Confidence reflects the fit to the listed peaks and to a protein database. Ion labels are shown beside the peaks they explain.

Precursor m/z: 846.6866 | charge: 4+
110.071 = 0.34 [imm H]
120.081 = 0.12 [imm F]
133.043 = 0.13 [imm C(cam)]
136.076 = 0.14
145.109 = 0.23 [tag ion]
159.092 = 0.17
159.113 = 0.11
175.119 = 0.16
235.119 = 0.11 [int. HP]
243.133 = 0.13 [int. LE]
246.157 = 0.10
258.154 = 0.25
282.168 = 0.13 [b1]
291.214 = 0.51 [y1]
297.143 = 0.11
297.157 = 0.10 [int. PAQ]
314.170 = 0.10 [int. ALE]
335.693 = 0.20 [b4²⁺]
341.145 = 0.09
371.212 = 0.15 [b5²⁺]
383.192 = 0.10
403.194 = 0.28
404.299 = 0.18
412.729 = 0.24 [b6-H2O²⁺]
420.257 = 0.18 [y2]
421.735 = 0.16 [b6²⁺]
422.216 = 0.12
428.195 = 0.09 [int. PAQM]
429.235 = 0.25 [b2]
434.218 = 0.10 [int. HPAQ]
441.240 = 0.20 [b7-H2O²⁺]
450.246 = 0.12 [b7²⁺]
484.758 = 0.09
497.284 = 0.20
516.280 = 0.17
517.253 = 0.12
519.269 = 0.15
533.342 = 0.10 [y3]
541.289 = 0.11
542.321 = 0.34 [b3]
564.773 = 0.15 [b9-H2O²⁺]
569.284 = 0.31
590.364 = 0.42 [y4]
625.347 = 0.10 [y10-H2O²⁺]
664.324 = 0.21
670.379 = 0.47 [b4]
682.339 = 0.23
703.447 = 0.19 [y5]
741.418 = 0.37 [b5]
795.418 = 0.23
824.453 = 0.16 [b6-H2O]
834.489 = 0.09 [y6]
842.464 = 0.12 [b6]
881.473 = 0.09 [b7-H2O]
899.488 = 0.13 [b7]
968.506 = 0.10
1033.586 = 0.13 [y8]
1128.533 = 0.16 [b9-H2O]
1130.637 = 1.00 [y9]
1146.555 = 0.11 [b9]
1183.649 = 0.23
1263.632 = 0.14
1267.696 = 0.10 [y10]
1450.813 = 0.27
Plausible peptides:
1) [iTRAQ4plex]-HFLQATGC[Carbamidomethyl]SVESALEAASLHPAQMLGLEK[iTRAQ4plex] | 99%
Molecular formula: C142[13C]6H239N39[15N]2O45S2
Calculated mass: 3382.7257 Da
Mass error: -2.5 ppm
Backbone bonds with an ion: 17 of 28
Stretches of unproven order: C8-S9, V10-L19, A22-Q23

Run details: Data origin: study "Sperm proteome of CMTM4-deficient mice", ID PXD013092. Sample origin: Mus musculus. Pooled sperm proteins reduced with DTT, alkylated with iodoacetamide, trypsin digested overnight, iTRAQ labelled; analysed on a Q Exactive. Sample details: material: sperm; itraq mix: Cmtm4 knockout and wild type. enzyme=trypsin. Mass spectrometer used: Q Exactive.